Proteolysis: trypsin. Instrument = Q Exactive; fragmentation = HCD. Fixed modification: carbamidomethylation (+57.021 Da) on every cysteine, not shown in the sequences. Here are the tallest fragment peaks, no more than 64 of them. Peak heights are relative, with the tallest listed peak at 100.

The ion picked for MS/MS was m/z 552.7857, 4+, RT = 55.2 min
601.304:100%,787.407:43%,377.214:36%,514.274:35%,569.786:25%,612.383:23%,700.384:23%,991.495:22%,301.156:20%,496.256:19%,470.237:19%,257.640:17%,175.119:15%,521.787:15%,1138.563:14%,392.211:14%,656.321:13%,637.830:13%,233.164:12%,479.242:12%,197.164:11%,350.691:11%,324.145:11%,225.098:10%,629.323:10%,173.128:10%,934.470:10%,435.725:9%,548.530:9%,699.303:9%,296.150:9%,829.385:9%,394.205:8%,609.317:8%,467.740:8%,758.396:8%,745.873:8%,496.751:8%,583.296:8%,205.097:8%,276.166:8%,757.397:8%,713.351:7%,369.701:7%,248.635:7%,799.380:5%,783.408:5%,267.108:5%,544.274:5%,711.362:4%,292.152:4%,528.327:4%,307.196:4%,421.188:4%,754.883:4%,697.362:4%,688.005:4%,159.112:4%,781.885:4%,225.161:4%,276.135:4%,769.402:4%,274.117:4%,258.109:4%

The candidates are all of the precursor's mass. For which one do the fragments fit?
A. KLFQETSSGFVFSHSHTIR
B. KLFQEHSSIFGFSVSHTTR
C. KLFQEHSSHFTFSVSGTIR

The answer is B, KLFQEHSSIFGFSVSHTTR. Matched b and y ions by option: 3 for A, 27 for B and 8 for C.

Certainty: confident
Peak identities: 175.12 y1; 205.10 FG internal; 225.10 HS internal; 225.16 b2-17; 248.64 y4-18^2; 257.64 y4^2; 258.11 QE internal; 267.11 EH internal; 276.14 FQ internal; 276.17 y2; 292.15 y5-18^2; 301.16 y5^2; 350.69 y6^2; 377.21 y3; 392.21 b6^2; 394.21 y7^2; 435.73 b7^2; 467.74 y8^2; 470.24 b8-18^2; 479.24 b8^2; 496.26 y9^2; 514.27 y4; 548.53 p-17^4; 569.79 y10^2; 583.30 y5-18; 601.30 y5; 609.32 b10^2; 629.32 b5-17; 637.83 b11^2; 656.32 y17^3; 711.36 b12^2; 713.35 y13^2; 745.87 b13-18^2; 754.88 b13^2; 769.40 y7-18; 781.89 y14^2; 783.41 b6; 787.41 y7; 934.47 y8; 991.50 y9; 1138.56 y10